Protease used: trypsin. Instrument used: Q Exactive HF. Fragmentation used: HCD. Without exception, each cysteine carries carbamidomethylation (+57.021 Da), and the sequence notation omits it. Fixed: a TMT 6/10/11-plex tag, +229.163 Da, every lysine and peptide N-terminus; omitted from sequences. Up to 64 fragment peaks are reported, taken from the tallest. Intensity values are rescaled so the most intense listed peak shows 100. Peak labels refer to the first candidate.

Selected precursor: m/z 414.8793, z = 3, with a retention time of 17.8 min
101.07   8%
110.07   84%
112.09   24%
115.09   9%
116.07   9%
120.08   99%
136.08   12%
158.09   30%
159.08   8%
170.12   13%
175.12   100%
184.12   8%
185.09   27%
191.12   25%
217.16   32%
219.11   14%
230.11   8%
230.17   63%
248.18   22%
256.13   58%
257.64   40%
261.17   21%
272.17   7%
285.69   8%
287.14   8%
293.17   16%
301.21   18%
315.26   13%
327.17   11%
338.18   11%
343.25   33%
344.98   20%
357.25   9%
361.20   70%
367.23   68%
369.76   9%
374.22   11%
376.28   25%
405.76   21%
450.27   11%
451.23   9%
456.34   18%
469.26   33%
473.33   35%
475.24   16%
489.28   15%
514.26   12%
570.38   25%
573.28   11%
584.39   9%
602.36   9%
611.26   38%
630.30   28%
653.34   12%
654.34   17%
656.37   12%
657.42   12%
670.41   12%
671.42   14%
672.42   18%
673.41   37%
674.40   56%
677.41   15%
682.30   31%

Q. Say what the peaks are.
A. y1 +R = 175.12 | y2 +W = 361.20 | y4 +PD = 573.28 | y4++ = 287.14 | y5 +G = 630.30 | b1 +H = 367.23 | b1++ = 184.12 | b2 +M[Oxidation] = 514.26 | b2++ = 257.64 | y1-NH3 = 158.09 | b2-CH4SO = 450.27 | imm H = 110.07 | imm R-NH3 = 112.09 | whole tag = 230.17

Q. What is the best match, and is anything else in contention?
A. HM[Oxidation]VGPDWR
ID confidence: 99%
Lower-ranked matches: -